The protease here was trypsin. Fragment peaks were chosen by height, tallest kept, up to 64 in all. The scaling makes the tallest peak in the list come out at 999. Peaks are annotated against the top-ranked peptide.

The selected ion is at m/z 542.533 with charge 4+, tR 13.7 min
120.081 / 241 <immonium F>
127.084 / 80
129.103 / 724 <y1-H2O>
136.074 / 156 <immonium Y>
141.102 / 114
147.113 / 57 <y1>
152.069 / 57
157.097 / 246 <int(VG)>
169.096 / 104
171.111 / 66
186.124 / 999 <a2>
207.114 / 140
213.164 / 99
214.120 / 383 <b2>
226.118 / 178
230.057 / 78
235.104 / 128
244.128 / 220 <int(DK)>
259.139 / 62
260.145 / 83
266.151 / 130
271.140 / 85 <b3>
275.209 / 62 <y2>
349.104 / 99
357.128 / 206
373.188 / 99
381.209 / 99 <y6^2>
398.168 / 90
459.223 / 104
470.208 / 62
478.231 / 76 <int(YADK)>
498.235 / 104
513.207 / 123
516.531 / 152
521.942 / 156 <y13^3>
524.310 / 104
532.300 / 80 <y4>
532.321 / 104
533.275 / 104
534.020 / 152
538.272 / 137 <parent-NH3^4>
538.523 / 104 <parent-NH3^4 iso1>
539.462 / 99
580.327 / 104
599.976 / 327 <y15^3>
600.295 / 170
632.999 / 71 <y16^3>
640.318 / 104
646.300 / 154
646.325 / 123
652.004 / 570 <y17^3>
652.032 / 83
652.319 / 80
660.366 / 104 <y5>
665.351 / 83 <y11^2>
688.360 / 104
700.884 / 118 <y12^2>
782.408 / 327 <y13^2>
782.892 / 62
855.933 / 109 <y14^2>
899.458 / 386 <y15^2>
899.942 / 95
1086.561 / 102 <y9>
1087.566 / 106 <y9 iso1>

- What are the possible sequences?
  NVGVSFYADKPEVTQEQKK [99%]

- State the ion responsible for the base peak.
  That peak, m/z 186.124, is a2: the first 2 residues (NV), charge 1+, minus CO.

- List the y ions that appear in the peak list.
  y1, y2, y4, y5, y6, y9, y11, y12, y13, y14, y15, y16 and y17.